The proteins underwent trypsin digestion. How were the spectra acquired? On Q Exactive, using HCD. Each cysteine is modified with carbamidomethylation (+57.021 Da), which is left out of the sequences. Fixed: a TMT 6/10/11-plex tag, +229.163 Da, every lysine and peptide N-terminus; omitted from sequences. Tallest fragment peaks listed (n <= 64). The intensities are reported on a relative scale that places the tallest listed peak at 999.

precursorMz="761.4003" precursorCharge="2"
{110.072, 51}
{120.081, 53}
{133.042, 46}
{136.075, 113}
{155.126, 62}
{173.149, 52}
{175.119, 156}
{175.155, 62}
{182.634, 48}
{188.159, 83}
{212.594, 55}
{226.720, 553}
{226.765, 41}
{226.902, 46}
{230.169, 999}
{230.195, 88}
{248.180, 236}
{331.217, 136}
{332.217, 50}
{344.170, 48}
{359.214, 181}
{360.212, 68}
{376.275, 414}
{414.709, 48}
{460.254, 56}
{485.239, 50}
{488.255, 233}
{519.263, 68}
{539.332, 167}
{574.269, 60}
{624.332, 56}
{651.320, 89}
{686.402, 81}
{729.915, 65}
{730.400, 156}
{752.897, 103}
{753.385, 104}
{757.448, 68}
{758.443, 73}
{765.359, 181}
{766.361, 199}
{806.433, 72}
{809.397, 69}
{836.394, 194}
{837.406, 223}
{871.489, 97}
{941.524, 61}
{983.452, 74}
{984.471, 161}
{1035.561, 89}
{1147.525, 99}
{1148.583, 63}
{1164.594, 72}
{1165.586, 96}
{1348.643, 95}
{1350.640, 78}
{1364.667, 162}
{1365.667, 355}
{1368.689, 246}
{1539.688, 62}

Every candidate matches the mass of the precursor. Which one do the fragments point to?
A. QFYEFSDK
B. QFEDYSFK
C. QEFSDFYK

C: QEFSDFYK. For the b and y ions, the match counts are 2 for A, 2 for B and 7 for C.

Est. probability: 99%
Peak identities:
  120.081 imm. F
  136.075 imm. Y
  230.169 tag ion
  376.275 y1
  539.332 y2
  574.269 y7-NH3²⁺
  686.402 y3
  752.897 parent-NH3²⁺
  836.394 b5
  983.452 b6
  1035.561 y6
  1147.525 y7-NH3
  1164.594 y7
  1165.586 y7 iso1